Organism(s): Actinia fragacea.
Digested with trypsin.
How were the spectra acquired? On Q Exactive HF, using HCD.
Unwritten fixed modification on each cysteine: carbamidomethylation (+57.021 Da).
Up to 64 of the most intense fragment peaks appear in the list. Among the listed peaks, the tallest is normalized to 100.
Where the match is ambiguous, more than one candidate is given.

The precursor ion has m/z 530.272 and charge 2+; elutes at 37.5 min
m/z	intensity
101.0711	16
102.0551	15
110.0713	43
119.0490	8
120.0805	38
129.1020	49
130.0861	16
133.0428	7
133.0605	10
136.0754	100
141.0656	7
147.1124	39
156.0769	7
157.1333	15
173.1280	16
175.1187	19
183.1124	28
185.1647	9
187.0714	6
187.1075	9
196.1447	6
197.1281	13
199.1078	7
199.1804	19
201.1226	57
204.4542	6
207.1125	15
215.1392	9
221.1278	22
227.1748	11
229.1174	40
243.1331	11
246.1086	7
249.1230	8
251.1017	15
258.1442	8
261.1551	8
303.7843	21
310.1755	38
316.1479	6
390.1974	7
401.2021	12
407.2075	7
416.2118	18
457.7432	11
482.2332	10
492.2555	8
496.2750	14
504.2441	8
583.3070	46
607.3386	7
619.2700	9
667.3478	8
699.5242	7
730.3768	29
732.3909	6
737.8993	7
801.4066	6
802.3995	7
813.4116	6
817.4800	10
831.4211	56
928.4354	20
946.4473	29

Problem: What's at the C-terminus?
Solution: That is lysine (K).

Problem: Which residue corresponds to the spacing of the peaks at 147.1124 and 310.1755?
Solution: That is a gap of 163.0631, so it matches tyrosine (Y) (residue mass 163.0633).

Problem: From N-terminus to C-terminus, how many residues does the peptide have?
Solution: 9 residues in total.

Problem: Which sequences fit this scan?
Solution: LDTFSSVYK
Match confidence: 99%
Not ruled out: none close

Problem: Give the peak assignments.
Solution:
m/z 147.11: y1
m/z 310.18: y2
m/z 496.28: y4
m/z 583.31: y5
m/z 730.38: y6
m/z 831.42: y7
m/z 416.21: y7²⁺
m/z 946.45: y8
m/z 229.12: b2
m/z 129.10: y1-H2O
m/z 130.09: y1-NH3
m/z 813.41: y7-H2O
m/z 407.21: y7-H2O²⁺
m/z 928.44: y8-H2O
m/z 201.12: a2
m/z 187.11: int(SV)
m/z 221.13: int(TF-CO)
m/z 249.12: int(TF)
m/z 120.08: immonium F
m/z 136.08: immonium Y

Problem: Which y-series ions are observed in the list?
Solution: y1, y2, y4, y5, y6, y7 and y8.

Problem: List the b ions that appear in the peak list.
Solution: b2.

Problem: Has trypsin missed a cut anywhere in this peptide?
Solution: No missed cleavages.